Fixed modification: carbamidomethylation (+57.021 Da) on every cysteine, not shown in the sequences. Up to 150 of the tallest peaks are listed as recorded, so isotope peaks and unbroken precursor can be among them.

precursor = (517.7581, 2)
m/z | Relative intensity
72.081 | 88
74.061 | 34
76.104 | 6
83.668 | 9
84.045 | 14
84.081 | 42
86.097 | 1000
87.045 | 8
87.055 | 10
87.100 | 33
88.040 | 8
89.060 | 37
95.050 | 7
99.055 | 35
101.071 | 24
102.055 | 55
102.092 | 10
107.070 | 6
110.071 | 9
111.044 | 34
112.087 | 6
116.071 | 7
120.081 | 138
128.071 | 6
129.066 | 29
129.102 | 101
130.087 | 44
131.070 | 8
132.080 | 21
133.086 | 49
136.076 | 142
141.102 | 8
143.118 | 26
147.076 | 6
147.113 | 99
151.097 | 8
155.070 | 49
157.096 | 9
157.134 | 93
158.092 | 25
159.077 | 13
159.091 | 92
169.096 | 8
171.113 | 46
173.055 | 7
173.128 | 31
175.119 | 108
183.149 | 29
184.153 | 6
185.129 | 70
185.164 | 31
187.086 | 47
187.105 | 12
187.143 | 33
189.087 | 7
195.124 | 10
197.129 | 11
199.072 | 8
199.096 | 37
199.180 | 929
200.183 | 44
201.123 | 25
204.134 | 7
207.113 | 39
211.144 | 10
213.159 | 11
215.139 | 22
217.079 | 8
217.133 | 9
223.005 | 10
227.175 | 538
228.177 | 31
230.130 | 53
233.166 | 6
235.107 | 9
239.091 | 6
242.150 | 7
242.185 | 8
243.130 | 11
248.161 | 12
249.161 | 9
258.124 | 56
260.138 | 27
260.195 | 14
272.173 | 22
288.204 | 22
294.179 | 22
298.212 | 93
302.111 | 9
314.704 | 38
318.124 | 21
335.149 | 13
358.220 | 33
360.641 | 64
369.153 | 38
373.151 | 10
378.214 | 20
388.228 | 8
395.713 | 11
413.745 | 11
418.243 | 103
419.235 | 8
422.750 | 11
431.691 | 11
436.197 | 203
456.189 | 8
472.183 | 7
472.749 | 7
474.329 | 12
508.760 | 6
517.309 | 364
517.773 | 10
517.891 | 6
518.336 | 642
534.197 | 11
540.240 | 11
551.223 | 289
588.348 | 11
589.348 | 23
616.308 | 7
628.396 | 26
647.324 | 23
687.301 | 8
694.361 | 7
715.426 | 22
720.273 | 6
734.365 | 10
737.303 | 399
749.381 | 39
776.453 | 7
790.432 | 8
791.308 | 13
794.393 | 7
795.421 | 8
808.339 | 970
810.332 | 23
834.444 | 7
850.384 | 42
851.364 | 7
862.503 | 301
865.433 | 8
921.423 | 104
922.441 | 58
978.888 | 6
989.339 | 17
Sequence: LLAWDTCR (99%)
PTMs: only the fixed ones
Elemental formula: C45H71N13O13S
Neutral mass: 1033.502 Da
Order not fixed by the main ion series: none
Explained peaks:
74.061  imm(T)
86.097  imm(L/I)
87.100  imm(L/I) M+1
88.040  imm(D)
112.087  imm(R-NH3)
157.134  int(LA-CO)
158.092  y1-NH3
159.091  imm(W)
175.119  y1
185.129  int(LA)
199.180  a2
200.183  a2 M+1
227.175  b2
228.177  b2 M+1
230.130  int(AW-CO)
258.124  int(AW)
298.212  b3
302.111  int(WD)
318.124  y2-NH3
335.149  y2
360.641  y5-NH3++
369.153  y5++
373.151  int(AWD)
436.197  y3
534.197  y4-NH3
551.223  y4
720.273  y5-NH3
737.303  y5
791.308  y6-NH3
808.339  y6
921.423  y7

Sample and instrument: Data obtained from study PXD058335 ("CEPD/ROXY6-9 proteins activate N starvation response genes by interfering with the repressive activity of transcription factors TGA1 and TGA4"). The biological material was derived from Arabidopsis thaliana. Recorded for this sample: strain: Col-0; material: root; treatment: biotin 150 µM, 1 h; extract: streptavidin pull-down of biotinylated proteins. Cleavage enzyme: trypsin. For these measurements the instrument was Q Exactive HF. Fragment peaks have been charge-reduced to 1+ wherever their charge could be determined.